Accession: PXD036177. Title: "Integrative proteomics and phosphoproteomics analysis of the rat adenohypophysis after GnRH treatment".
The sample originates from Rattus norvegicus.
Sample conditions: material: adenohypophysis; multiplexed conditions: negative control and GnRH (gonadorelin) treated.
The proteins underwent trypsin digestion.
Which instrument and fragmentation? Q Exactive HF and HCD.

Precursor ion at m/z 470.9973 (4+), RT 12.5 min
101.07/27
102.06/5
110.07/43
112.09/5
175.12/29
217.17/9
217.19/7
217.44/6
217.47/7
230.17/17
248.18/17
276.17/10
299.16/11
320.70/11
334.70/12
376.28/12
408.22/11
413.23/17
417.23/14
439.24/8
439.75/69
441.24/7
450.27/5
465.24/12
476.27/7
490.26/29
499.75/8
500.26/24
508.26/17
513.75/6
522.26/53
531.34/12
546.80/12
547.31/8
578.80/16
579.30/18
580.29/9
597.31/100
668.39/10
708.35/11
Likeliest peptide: [+229.1629]-LTSHM[+15.9949]NNLQPSHTR [99%]
Modified residues: a TMT 6/10/11-plex tag on the N-terminus and oxidation on M5
Theoretical neutral mass: 1879.9526 Da
Explained intensity: 64%
Cleavages seen: 11 of 13
Observed mass: 1879.960 Da
Order not fixed by the main ion series: L1-S3
Assignments:
597.31,y5
522.26,b7 2+
110.07,imm. H
175.12,y1
101.07,imm. Q
500.26,y4
579.30,y5-H2O
230.17,cleaved tag
413.23,y3
578.80,b8 2+
334.70,b4 2+
531.34,b3
465.24,b6 2+
408.22,b5 2+
299.16,y5 2+
708.35,y6-NH3
276.17,y2
668.39,b4
580.29,y5-NH3
513.75,b7-NH3 2+
112.09,imm. R-NH3